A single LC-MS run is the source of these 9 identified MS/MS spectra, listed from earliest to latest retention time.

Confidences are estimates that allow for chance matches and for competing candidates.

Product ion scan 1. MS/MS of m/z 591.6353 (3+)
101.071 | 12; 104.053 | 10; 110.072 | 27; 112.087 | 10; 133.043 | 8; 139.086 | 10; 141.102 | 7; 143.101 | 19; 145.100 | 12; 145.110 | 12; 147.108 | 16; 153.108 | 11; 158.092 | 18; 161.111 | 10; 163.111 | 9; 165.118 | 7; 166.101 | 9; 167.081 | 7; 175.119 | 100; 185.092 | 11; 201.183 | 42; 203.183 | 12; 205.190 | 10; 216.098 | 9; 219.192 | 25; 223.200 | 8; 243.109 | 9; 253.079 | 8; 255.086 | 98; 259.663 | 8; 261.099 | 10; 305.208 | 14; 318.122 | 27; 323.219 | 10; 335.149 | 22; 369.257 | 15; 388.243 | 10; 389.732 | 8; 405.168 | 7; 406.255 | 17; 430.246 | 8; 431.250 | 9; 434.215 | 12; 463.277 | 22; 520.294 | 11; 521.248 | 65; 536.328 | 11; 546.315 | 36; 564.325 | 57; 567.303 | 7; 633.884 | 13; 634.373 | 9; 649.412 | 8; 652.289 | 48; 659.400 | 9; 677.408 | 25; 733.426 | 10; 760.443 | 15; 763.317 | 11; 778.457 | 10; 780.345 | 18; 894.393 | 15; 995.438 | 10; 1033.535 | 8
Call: (itraq8)-TGTLTTNQMSVC(cam)R
Match probability: 0.99
Modifications: an iTRAQ 8-plex tag on the N-terminus and carbamidomethylation on C12
Backbone bonds with an ion: 12 of 12
Marked peaks:
Imm-Q 101.071
Imm-M 104.053
Imm-R-NH3 112.087
Imm-C(cam) 133.043
y1-NH3+ 158.092
y1+ 175.119
int. TN 216.098
int. NQ 243.109
intact tag 305.208
y2-NH3+ 318.122
y2+ 335.149
b1+ 406.255
y3+ 434.215
b2+ 463.277
y4+ 521.248
a3+ 536.328
b3-H2O+ 546.315
b3+ 564.325
a4+ 649.412
y5+ 652.289
b4-H2O+ 659.400
b4+ 677.408
b5-H2O+ 760.443
y6-NH3+ 763.317
b5+ 778.457
y6+ 780.345
y7+ 894.393
y8+ 995.438

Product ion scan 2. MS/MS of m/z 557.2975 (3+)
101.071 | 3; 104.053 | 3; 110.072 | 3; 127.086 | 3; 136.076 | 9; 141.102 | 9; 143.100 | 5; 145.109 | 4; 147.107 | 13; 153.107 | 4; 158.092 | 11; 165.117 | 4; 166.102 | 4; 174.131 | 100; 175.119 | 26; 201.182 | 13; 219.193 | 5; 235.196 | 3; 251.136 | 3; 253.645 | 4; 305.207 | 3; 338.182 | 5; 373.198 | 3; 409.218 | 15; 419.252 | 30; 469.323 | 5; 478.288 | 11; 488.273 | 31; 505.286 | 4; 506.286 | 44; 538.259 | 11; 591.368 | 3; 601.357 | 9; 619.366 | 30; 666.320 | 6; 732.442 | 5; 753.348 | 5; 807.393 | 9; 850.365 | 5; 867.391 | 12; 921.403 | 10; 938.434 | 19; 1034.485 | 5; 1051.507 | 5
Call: (itraq8)-GGSLIEAFETWR
Match probability: 0.85
Modifications: an iTRAQ 8-plex tag on the N-terminus
Backbone bonds with an ion: 5 of 11
Marked peaks:
y1-NH3+ 158.092
y1+ 175.119
b2+ 419.252
a3+ 478.288
b3-H2O+ 488.273
b3+ 506.286
a4+ 591.368
b4-H2O+ 601.357
b4+ 619.366
b5+ 732.442
y7-NH3+ 921.403
y7+ 938.434
y8-NH3+ 1034.485
y8+ 1051.507

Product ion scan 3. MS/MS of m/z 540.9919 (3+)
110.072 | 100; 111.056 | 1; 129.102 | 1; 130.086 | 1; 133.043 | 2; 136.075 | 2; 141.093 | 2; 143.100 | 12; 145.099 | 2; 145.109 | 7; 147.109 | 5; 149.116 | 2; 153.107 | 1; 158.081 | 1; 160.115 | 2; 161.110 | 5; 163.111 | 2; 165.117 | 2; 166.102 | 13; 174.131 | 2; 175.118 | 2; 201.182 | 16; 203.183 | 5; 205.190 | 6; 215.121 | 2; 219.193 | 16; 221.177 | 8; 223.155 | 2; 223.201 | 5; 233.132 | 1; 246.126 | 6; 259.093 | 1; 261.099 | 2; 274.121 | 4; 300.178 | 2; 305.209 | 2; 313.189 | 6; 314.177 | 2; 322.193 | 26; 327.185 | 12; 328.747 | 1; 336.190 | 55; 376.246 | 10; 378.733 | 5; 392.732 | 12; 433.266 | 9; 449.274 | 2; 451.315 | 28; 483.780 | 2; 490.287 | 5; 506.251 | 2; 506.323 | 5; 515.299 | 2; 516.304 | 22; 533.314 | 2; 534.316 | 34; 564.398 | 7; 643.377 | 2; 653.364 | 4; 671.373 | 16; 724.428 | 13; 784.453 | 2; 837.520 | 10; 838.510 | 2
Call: (itraq8)-AGTHILC(cam)IK(itraq8)
Match probability: 0.99
Modifications: an iTRAQ 8-plex tag on the N-terminus, carbamidomethylation on C7 and an iTRAQ 8-plex tag on K9
Backbone bonds with an ion: 8 of 8
Marked peaks:
Imm-H 110.072
Imm-C(cam) 133.043
int. LC(cam)-CO 246.126
int. LC(cam) 274.121
intact tag 305.209
b4-H2O++ 327.185
b4++ 336.190
b1+ 376.246
b5++ 392.732
b2+ 433.266
b6++ 449.274
y1+ 451.315
a3+ 506.323
b3-H2O+ 516.304
b3+ 534.316
y2+ 564.398
a4+ 643.377
b4-H2O+ 653.364
b4+ 671.373
y3+ 724.428
b5+ 784.453

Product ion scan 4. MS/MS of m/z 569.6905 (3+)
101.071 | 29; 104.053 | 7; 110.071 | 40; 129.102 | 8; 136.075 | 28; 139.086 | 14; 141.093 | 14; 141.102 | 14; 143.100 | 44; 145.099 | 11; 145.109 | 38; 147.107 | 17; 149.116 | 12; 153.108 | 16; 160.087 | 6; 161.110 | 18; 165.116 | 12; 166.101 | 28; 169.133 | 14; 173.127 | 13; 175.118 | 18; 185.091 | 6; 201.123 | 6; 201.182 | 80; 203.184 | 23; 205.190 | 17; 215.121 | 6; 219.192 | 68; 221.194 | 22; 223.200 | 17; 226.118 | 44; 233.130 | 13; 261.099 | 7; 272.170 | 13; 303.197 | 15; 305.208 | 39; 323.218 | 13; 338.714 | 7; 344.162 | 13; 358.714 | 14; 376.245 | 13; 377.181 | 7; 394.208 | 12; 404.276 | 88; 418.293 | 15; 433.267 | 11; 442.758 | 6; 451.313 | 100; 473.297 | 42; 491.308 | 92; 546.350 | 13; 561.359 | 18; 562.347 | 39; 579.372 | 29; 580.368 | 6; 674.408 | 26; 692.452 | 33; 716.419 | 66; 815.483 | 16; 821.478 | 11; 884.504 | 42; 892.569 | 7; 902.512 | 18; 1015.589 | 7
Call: (itraq8)-VSPQVSLLQK(itraq8)
Match probability: 0.99
Modifications: an iTRAQ 8-plex tag on the N-terminus and an iTRAQ 8-plex tag on K10
Backbone bonds with an ion: 8 of 9
Marked peaks:
Imm-Q 101.071
intact tag 305.208
b1+ 404.276
y1+ 451.313
b2-H2O+ 473.297
b2+ 491.308
y2-H2O+ 561.359
y2-NH3+ 562.347
y2+ 579.372
y3+ 692.452
b4+ 716.419
b5+ 815.483
b6-H2O+ 884.504
y5+ 892.569
b6+ 902.512
b7+ 1015.589

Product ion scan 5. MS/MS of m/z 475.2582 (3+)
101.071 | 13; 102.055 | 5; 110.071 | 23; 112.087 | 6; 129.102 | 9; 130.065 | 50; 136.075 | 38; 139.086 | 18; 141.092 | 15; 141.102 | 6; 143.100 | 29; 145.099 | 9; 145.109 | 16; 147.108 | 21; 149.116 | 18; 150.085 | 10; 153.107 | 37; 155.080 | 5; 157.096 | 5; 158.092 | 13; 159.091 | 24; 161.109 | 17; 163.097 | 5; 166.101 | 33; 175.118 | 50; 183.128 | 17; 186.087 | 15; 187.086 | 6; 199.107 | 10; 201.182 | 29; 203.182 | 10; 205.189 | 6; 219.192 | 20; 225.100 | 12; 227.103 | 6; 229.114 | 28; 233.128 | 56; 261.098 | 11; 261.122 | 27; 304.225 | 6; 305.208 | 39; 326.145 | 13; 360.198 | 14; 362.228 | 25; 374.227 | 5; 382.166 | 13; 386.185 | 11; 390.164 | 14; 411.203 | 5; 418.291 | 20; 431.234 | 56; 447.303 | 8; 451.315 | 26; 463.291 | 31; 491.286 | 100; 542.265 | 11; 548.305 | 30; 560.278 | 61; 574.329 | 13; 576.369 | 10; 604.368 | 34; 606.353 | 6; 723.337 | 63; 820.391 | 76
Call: (itraq8)-WLPYEAGQR
Match probability: 0.99
Modifications: an iTRAQ 8-plex tag on the N-terminus
Backbone bonds with an ion: 7 of 8
Marked peaks:
Imm-Q 101.071
Imm-E 102.055
Imm-R-NH3 112.087
Imm-Y 136.075
y1-NH3+ 158.092
Imm-W 159.091
y1+ 175.118
int. GQ 186.087
int. PY-CO 233.128
int. PY 261.122
y3+ 360.198
int. PYE 390.164
y4+ 431.234
a1+ 463.291
b1+ 491.286
y5-H2O+ 542.265
y5+ 560.278
b2+ 604.368
y6+ 723.337
y7+ 820.391

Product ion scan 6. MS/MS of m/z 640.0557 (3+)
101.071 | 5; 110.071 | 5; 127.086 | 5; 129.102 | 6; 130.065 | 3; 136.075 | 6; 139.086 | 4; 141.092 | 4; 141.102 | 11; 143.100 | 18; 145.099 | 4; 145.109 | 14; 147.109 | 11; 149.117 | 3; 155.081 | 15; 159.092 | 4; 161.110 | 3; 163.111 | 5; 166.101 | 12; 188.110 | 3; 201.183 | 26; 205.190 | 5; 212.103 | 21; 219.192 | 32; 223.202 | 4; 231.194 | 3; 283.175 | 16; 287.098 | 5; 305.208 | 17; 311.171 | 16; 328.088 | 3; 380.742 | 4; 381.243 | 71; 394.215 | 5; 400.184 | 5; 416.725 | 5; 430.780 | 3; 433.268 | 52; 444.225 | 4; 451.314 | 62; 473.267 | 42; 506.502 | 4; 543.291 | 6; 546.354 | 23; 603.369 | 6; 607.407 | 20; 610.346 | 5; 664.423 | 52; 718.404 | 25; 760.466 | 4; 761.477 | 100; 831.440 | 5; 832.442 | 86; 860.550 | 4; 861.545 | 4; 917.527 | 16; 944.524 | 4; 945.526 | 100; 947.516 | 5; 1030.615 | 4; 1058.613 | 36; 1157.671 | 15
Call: (itraq8)-QIGDNLIVPGGVK(itraq8)
Match probability: 0.99
Modifications: an iTRAQ 8-plex tag on the N-terminus and an iTRAQ 8-plex tag on K13
Backbone bonds with an ion: 11 of 12
Marked peaks:
Imm-Q 101.071
int. PG-CO 127.086
int. PG 155.081
int. PGG 212.103
int. GDN 287.098
int. VPGG 311.171
y5++ 381.243
int. IGDN 400.184
y6++ 430.780
b1+ 433.268
y1+ 451.314
b2+ 546.354
b3+ 603.369
y3+ 607.407
y4+ 664.423
b4+ 718.404
y5+ 761.477
b5+ 832.442
y6+ 860.550
a6+ 917.527
b6+ 945.526
a7+ 1030.615
b7+ 1058.613
b8+ 1157.671

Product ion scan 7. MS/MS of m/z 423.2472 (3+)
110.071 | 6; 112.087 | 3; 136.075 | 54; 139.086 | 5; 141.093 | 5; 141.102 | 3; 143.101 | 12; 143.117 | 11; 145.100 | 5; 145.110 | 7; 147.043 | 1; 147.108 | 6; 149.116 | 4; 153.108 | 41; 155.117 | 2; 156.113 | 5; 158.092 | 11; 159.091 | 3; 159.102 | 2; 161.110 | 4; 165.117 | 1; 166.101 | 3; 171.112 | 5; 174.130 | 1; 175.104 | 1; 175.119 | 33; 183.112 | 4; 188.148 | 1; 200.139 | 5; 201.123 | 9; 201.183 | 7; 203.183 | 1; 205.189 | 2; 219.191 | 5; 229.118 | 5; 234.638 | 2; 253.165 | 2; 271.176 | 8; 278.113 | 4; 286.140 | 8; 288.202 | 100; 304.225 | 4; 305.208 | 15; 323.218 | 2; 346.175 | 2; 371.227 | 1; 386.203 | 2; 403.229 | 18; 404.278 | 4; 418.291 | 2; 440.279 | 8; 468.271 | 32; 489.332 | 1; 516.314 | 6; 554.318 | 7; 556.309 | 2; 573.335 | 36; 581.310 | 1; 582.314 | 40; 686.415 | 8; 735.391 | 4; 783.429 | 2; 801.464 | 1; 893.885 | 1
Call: (itraq8)-YNLGLDLR
Match probability: 0.99
Modifications: an iTRAQ 8-plex tag on the N-terminus
Backbone bonds with an ion: 7 of 7
Marked peaks:
Imm-R-NH3 112.087
Imm-Y 136.075
int. LG-CO 143.117
y1-NH3+ 158.092
int. LG 171.112
y1+ 175.119
int. LD-CO 201.123
int. LD 229.118
y2-NH3+ 271.176
int. GLD 286.140
y2+ 288.202
y3-NH3+ 386.203
y3+ 403.229
a1+ 440.279
b1+ 468.271
y4+ 516.314
a2+ 554.318
y5-NH3+ 556.309
y5+ 573.335
b2+ 582.314
y6+ 686.415
b4-NH3+ 735.391
y7-NH3+ 783.429

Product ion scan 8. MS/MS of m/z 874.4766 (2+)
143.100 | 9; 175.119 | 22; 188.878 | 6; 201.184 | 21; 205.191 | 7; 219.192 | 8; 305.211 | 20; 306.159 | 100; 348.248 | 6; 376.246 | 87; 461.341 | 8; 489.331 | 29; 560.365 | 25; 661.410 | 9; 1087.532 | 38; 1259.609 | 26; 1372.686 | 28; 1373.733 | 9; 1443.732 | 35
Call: (itraq8)-AIATPVQGVWDMR
Match probability: 0.99
Modifications: an iTRAQ 8-plex tag on the N-terminus
Backbone bonds with an ion: 6 of 12
Species: Ctenopharyngodon idella
Marked peaks:
y1+ 175.119
intact tag 305.211
y2+ 306.159
a1+ 348.248
b1+ 376.246
a2+ 461.341
b2+ 489.331
b3+ 560.365
b4+ 661.410
y9+ 1087.532
y11+ 1259.609
y12+ 1372.686

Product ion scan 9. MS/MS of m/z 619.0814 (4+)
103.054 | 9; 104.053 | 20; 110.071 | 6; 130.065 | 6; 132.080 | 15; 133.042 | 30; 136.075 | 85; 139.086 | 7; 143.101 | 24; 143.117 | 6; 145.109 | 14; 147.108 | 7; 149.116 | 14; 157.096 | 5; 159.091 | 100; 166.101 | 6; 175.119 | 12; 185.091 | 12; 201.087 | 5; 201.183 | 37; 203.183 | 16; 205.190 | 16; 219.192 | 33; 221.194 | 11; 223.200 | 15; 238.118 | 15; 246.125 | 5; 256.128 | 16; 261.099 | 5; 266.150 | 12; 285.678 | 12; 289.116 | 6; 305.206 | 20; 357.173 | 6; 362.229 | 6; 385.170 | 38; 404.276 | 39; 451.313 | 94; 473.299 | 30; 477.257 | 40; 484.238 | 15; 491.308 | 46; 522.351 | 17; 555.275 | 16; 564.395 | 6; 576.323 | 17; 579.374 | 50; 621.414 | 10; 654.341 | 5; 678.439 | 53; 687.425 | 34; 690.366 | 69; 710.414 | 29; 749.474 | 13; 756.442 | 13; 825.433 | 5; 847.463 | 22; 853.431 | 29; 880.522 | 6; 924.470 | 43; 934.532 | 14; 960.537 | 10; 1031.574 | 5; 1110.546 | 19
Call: (itraq8)-VSPVC(cam)LAETSDNFAGGLK(itraq8)
Match probability: 0.99
Modifications: an iTRAQ 8-plex tag on the N-terminus, carbamidomethylation on C5 and an iTRAQ 8-plex tag on K18
Backbone bonds with an ion: 11 of 17
Species: Ctenopharyngodon idella
Marked peaks:
Imm-C(cam) 133.042
intact tag 305.206
b1+ 404.276
y1+ 451.313
b2-H2O+ 473.299
b2+ 491.308
y2+ 564.395
y3+ 621.414
y4+ 678.439
b4+ 687.425
y5+ 749.474
b5+ 847.463
b6+ 960.537
b7+ 1031.574

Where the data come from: Protein cleavage by trypsin. Spectrometer: Q Exactive.